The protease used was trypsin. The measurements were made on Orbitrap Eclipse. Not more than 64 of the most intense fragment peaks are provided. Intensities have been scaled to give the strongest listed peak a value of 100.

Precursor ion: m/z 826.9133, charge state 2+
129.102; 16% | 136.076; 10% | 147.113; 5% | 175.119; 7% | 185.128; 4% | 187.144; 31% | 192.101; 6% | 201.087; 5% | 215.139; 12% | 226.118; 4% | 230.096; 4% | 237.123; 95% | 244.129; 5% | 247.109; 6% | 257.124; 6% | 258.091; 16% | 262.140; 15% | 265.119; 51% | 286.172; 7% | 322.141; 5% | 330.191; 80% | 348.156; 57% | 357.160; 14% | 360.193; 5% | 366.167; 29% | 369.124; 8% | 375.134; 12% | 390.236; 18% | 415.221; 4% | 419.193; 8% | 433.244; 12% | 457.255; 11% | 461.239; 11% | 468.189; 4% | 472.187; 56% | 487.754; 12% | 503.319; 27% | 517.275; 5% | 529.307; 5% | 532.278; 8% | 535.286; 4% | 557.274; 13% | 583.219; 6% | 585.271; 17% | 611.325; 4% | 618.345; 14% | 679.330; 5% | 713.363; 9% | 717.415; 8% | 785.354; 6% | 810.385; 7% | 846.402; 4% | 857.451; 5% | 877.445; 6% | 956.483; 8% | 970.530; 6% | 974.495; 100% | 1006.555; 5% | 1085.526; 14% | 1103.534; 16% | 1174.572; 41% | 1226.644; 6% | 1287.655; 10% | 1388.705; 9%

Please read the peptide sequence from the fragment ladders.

Taking the precursor at m/z 826.9133 with its charge of 2+, we get a neutral mass of 1651.812 Da.

Stepping through the y ions from the C-terminus, beginning from water plus a proton (19.018):
y1 147.113: +128.095 = K
y2 262.140: +115.027 = D
y3 390.236: +128.096 = K
y4 503.319: +113.083 = L/I
y5 618.345: +115.026 = D
y6 717.415: +99.070 = V
y7 877.445: +160.030 = C(+57.02)
y8 974.495: +97.050 = P
y9 1103.534: +129.039 = E
y10 1174.572: +71.038 = A
y11 1287.655: +113.083 = L/I
y12 1388.705: +101.050 = T
MH+ exceeds the last y ion by 264.11, corresponding to a gap that may be T + Y (this step gives no order)

b ladder (N-terminus first), start = proton (1.007):
b2 265.119: +264.112 = a gap that may be T + Y (this step gives no order)
b3 366.167: +101.048 = T
b(n) 679.330: +313.163 = an unresolved gap

Reading, N- to C-terminus: (264.112 Da)TLAEPC[Carbamidomethyl]VDLKDK (unresolved stretches are given as masses). Leu and Ile weigh the same, so both are written L.

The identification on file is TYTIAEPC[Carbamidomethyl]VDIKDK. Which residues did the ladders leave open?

264.112: TY, 264.111 by calculation
Peptide mass: 1651.813 Da (calculated).

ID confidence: secure
Fragment assignments:
y1-18	129.102
imm(Y)	136.076
y1	147.113
IA internal	185.128
TI-28 internal	187.144
AE internal	201.087
TI internal	215.139
PC[Carbamidomethyl]-28 internal	230.096
a2	237.123
y2-18	244.129
b2-18	247.109
PC[Carbamidomethyl] internal	258.091
y2	262.140
b2	265.119
b3-18	348.156
PC[Carbamidomethyl]V internal	357.160
b3	366.167
C[Carbamidomethyl]VD internal	375.134
y3	390.236
TIAE internal	415.221
b4-18	461.239
PC[Carbamidomethyl]VD internal	472.187
y8(2+)	487.754
y4	503.319
b5-18	532.278
PC[Carbamidomethyl]VDI internal	585.271
y5	618.345
b6	679.330
PC[Carbamidomethyl]VDIK internal	713.363
y6	717.415
y7	877.445
y8-18	956.483
y8	974.495
y9-18	1085.526
y9	1103.534
y10	1174.572
y11	1287.655
y12	1388.705